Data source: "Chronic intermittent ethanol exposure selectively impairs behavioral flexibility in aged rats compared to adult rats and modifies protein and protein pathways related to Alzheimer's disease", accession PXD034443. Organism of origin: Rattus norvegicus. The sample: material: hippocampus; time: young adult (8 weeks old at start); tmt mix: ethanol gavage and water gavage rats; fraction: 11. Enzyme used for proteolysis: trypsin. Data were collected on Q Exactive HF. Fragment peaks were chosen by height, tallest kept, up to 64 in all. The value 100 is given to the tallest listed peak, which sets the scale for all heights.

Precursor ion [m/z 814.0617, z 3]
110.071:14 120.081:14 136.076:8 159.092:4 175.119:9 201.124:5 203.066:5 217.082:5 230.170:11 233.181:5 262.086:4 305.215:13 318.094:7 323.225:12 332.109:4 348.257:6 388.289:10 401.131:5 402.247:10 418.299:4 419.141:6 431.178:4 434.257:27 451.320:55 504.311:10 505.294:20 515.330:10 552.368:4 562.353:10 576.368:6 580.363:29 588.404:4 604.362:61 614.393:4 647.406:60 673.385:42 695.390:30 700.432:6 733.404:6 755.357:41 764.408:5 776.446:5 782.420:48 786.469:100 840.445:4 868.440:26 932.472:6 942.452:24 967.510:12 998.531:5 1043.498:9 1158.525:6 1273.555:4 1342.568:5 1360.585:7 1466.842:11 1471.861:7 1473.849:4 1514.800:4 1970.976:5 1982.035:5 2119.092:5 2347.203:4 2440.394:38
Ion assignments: 451.320 is y1 +K(tmtpro); 580.363 is y2 +E; 695.390 is y3 +D; 782.420 is y4 +S; 942.452 is y5 +C(cam); 1043.498 is y6 +T; 1158.525 is y7 +D; 1273.555 is y8 +D; 1360.585 is y9 +S; 434.257 is b1 +(tmtpro)-E; 505.294 is b2 +A; 604.362 is b3 +V; 755.357 is b4 +C(triox); 868.440 is b5 +I; 967.510 is b6 +V; 562.353 is y2-H2O; 764.408 is y4-H2O; 1342.568 is y9-H2O; 576.368 is a3; 840.445 is a5; 201.124 is internal LS; 203.066 is internal SD; 217.082 is internal DT; 262.086 is internal TC(cam); 318.094 is internal SDD; 332.109 is internal DDT; 419.141 is internal SDDT; 431.178 is internal LSDD; 305.215 is intact tag
Top candidate: (tmtpro)-EAVC(triox)IVLSDDTC(cam)SDEK(tmtpro)
ID confidence: 0.90
Mods: a TMTpro tag on the N-terminus, trioxidation on C4, carbamidomethylation on C12 and a TMTpro tag on K16
Calculated monoisotopic mass: 2439.1642 Da
Precursor error: -0.4 ppm
Intensity explained: 52%
Bond coverage: 15 of 15
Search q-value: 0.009
Taxon: Rattus norvegicus
Order not fixed by the main ion series: none